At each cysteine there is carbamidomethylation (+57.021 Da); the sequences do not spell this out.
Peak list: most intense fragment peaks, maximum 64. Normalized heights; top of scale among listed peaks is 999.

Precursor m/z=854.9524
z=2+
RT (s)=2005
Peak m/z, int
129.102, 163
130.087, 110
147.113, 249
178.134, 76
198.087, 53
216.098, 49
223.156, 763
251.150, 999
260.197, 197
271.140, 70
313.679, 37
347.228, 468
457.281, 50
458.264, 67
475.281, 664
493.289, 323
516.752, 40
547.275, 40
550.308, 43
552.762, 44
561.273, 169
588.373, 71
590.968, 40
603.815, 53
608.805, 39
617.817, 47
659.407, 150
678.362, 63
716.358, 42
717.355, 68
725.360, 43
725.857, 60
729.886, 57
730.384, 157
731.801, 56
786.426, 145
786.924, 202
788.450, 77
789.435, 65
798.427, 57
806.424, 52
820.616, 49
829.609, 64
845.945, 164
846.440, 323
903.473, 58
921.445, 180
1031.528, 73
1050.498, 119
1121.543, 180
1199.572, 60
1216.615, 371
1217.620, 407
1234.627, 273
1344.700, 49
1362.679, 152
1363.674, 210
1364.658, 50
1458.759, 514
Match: HLK[GG]GQQDEALQSLK
Match probability: 0.99
Other possibilities: nothing close
Formula: C72H121N23O25 | Monoisotopic mass: 1707.8904 Da | Share of listed intensity explained: 90% | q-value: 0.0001 | Residues whose order the peaks leave open: none
Assignments:
y_1 147.113
y_2 260.197
y_3 347.228
y_4 475.281
y_5 588.373
y_6 659.407
y_7 788.450
y_8 903.473
y_9 1031.528
y_11 1216.615
y_11^2+ 608.805
y_12 1458.759
y_12^2+ 729.886
y_13^2+ 786.426
b_2 251.150
b_3 493.289
b_4 550.308
b_5 678.362
b_6 806.424
b_7 921.445
b_8 1050.498
b_9 1121.543
b_9^2+ 561.273
b_10 1234.627
b_10^2+ 617.817
b_11 1362.679
b_12^2+ 725.360
y_1-H2O 129.102
y_1-NH3 130.087
y_4-H2O 457.281
y_4-NH3 458.264
y_11-NH3 1199.572
b_8-H2O^2+ 516.752
b_9-NH3^2+ 552.762
b_12-H2O^2+ 716.358
a_2 223.156
prec-H2O^2+ 845.945
prec-NH3^2+ 846.440
internal QS-H2O 198.087
internal QS 216.098
b_12^2+ isotope 725.857
y_13^2+ isotope 786.924
y_11 isotope 1217.620
b_11 isotope 1363.674

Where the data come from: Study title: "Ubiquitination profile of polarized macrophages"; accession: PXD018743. The sample was sourced from Mus musculus. Recorded for this sample: material: macrophages; treatment: lipopolysaccharide; extract: K-ε-GG ubiquitin remnant peptide enrichment. Cleavage enzyme: trypsin. The peptide ions were fragmented by HCD; the mass spectrometer was Q Exactive.